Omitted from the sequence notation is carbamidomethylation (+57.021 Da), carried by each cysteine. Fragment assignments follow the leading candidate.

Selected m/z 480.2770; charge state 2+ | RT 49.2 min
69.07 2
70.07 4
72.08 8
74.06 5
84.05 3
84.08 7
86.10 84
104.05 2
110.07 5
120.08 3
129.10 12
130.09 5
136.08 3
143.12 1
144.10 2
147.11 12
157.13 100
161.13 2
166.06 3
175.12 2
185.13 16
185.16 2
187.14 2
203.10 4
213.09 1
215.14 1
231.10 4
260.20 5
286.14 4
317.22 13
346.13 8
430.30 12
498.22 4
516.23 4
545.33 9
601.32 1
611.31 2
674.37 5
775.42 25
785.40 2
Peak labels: 147.11: y1, 260.20: y2, 317.22: y3, 430.30: y4, 545.33: y5, 674.37: y6, 775.42: y7, 185.13: b2, 129.10: y1-H2O, 130.09: y1-NH3, 157.13: a2, 187.14: int(IT-CO), 203.10: int(TE-CO), 213.09: int(TE-H2O), 215.14: int(IT), 231.10: int(TE), 286.14: int(DLG), 346.13: int(TED), 74.06: T immonium, 84.05: E-H2O immonium, 84.08: K-NH3 immonium, 86.10: L/I immonium
Putative peptide: AITEDLGLK (0.50); else AITEDLGIK (0.50)
Measured neutral mass: 958.539 Da

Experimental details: Organisms in this study: Candidatus Kuenenia stuttgartensis and Candidatus Brocadia sapporoensis. The peptides result from digestion with trypsin. Precursors were fragmented using HCD; instrument: Q Exactive.